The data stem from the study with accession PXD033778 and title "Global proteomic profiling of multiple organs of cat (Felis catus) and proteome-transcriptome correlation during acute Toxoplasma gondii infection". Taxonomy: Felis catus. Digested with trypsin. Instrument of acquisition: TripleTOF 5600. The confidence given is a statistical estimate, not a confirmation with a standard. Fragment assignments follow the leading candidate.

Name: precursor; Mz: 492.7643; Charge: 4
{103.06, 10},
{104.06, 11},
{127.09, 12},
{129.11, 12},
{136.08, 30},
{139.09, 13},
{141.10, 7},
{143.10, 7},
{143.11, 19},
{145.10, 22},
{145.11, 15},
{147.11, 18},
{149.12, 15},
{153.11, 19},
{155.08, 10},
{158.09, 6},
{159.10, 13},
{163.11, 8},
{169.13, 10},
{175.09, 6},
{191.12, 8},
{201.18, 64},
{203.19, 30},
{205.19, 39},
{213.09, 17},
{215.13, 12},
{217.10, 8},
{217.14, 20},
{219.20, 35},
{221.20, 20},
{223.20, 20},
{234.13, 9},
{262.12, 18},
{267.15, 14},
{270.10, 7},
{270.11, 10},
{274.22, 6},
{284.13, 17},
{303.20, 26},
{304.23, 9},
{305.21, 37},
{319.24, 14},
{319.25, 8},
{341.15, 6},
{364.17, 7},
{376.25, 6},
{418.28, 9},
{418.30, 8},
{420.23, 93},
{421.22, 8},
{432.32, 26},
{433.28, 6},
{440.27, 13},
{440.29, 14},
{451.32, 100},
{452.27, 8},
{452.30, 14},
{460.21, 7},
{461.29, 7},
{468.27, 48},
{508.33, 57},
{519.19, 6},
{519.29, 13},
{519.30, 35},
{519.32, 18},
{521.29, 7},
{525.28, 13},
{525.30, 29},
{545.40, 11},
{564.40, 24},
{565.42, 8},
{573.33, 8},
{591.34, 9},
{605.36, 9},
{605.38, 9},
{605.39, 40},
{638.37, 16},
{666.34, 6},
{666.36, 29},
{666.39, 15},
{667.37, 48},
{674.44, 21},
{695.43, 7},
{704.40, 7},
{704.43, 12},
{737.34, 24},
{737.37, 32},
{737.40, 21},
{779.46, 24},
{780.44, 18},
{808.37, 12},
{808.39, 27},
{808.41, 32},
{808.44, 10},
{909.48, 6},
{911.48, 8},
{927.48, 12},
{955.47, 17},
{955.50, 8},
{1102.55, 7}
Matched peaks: 451.32: y1 | 508.33: y2 | 605.39: y3 | 303.20: y3++ | 468.27: b1 | 525.30: b2 | 737.37: b4 | 808.41: b5 | 955.47: b6 | 1102.55: b7 | 440.27: a1 | 341.15: GPDA internal | 136.08: imm Y | 305.21: cleaved tag
Possible identities: {"(+304.21)-YGPDAFFNFPGK(+304.21)": "very strong, 99%"}
Molecular formula: C81[13C]14H134N20[15N]2O23 | Error: -6.2 ppm | Bond coverage: 9 of 11 | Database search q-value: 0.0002 | From protein: LPS responsive beige-like anchor protein (LRBA, A0ABI7YHW0) | Taxon: Felis catus | Observed mass: 1967.028 Da | Stretches of unproven order: P3-D4, N8-F9